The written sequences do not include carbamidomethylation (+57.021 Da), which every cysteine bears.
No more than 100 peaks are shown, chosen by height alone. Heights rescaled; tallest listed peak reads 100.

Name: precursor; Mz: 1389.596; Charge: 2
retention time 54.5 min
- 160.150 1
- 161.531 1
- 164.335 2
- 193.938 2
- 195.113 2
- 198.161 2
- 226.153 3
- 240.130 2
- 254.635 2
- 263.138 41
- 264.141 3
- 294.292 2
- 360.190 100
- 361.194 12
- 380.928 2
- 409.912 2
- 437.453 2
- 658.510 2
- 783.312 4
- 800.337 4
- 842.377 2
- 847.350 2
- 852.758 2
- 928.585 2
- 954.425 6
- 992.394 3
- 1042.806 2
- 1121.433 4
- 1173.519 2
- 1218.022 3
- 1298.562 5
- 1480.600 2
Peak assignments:
y3 360.190
y2 263.138
y3 isotope 361.194
b12 1298.562
b7 800.337
b7-NH3 783.312
y2 isotope 264.141
internal PK 226.153
y8 847.350
internal PP 195.113
y15 1480.600
internal PK-CO 198.161
Peptide: QSEPKDDPWGSAPASGSFSGADDEPPF
Certainty: 60%
Measured neutral mass: 2777.177 Da

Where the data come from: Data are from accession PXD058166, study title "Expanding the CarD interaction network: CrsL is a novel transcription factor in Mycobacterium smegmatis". The sample comes from Mycolicibacterium smegmatis. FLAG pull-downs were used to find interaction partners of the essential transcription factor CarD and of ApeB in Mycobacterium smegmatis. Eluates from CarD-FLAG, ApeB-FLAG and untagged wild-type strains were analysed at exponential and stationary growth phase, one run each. Sample details: material: cells; genotype: CarD-FLAG; treatment: anhydrotetracycline induction; dose: 1 ng/mL anhydrotetracycline; time: exponential phase (6 h); medium: Middlebrook 7H9 with 0.2% glycerol and 0.05% Tween 80; extract: anti-FLAG immunoprecipitation eluate. Enzymatic digestion was performed using trypsin. Precursors were fragmented using HCD; instrument: Orbitrap Fusion Lumos.